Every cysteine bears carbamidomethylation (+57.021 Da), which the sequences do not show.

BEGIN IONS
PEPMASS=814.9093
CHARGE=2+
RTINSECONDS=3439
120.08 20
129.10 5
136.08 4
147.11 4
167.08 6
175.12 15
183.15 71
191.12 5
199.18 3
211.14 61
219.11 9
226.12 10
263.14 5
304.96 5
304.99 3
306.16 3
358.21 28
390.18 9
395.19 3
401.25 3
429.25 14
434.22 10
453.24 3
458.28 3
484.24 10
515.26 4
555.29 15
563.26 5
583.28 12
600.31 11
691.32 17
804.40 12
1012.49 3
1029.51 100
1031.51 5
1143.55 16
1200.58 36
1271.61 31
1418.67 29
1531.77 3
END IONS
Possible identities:
  PLFAGNPQLQEQMR | very high, 99%
Mods: none; Calculated monoisotopic mass: 1627.8141 Da; Error: -6.1 ppm; Intensity explained: 88%; Backbone bonds with an ion: 12 of 13; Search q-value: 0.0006; Source protein: Ubiquilin-1 (Ubqln1, Q8R317); Neutral mass: 1627.804 Da; Order not fixed by the main ion series: P7-Q8
Fragment ions:
y1 +R 175.12
y2 +M 306.16
y3 +Q 434.22
y4 +E 563.26
y5 +Q 691.32
y6 +L 804.40
y8 +PQ 1029.51
y8++ 515.26
y9 +N 1143.55
y10 +G 1200.58
y11 +A 1271.61
y12 +F 1418.67
y13 +L 1531.77
b2 +PL 211.14
b3 +F 358.21
b4 +A 429.25
b6 +GN 600.31
y8-NH3 1012.49
b6-NH3 583.28
a2 183.15
a4 401.25
internal-FA-CO 191.12
internal-FA 219.11
internal-PQ 226.12
internal-FAGN 390.18
internal-NPQL 453.24
immonium F 120.08

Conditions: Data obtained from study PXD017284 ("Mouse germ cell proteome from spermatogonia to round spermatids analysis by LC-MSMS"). Source organism: Mus musculus. Sample conditions: material: male germ cells; fraction: fraction 4. Digestion protease: trypsin. Fragmentation was carried out by HCD, with Q Exactive HF as the instrument.